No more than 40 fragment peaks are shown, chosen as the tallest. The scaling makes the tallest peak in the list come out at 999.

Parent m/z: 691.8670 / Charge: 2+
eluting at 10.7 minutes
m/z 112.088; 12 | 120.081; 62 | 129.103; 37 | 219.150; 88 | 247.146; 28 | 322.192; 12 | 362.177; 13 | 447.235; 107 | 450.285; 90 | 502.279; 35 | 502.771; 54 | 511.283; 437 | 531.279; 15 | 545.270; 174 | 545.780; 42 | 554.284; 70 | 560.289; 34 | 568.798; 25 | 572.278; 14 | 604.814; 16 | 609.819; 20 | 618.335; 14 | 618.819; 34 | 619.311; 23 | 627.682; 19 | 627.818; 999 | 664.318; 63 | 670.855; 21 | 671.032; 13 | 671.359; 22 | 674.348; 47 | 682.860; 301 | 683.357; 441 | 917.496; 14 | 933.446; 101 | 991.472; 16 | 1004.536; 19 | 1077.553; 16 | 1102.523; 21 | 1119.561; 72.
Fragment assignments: y3 +RFK 450.285, y9++ 511.283, y10++ +D 568.798, y11++ +V 618.335, b2 +FV 247.146, b3 +D 362.177, b9 933.446, b10++ +R 545.270, b11++ +F 618.819, y1-H2O 129.103, y8-NH3 917.496, y9-NH3 1004.536, y9-H2O++ 502.279, y9-NH3++ 502.771, y10-NH3 1119.561, y10-NH3++ 560.289, y11-NH3++ 609.819, a2 219.150, p-H2O++ 682.860, p-NH3++ 683.357, imm R-NH3 112.088, imm F 120.081
Shortlist: {"FVDSGGRVDRFK": "very strong, 99%"}
Formula: C61H95N19O18 | Share of listed intensity explained: 58% | Bond coverage: 6 of 11 | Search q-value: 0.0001 | Organism: Acididesulfobacillus acetoxydans | Observed mass: 1381.719 Da | Order not shown by the fragments: S4-D9

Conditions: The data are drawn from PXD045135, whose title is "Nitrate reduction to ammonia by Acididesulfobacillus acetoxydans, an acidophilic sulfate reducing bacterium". The sample is from Acididesulfobacillus acetoxydans. Sample details: strain: DSM 29876; material: cells; medium: anoxic basal medium with glycerol and yeast extract; time: mid-exponential phase; treatment: sulfate as electron acceptor (20 mM sulfate). enzyme=trypsin. Setup: Orbitrap Exploris 480, HCD.